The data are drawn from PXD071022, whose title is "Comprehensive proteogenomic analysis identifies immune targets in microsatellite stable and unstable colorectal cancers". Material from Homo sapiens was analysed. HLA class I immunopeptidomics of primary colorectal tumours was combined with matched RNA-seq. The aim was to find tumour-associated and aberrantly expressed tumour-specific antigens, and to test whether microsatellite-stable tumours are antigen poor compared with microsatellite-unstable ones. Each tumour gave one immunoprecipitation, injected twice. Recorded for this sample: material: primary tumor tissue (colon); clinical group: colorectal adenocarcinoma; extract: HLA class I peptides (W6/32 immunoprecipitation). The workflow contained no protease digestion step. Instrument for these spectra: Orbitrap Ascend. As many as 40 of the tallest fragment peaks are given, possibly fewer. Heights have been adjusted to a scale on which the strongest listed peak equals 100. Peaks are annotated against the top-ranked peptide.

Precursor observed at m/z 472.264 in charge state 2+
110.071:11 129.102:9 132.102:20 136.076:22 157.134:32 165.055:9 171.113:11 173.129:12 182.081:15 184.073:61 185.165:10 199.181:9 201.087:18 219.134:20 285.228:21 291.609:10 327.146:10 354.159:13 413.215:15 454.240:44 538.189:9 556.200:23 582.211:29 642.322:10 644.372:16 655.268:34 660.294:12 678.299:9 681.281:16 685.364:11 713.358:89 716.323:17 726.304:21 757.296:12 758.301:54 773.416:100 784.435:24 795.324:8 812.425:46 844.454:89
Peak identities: 773.416: y7; 713.358: b7; 844.454: y8; 812.425: b8; 784.435: a8; 132.102: y1; 644.372: y6; 171.113: b2; 685.364: a7; 642.322: b6
Interpretation: VAEERGAVL
Estimated confidence: very high, 99%
Modified residues: none | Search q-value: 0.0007 | Organism: Homo sapiens | Neutral mass: 942.513 Da | Order taken from the database: E4-G6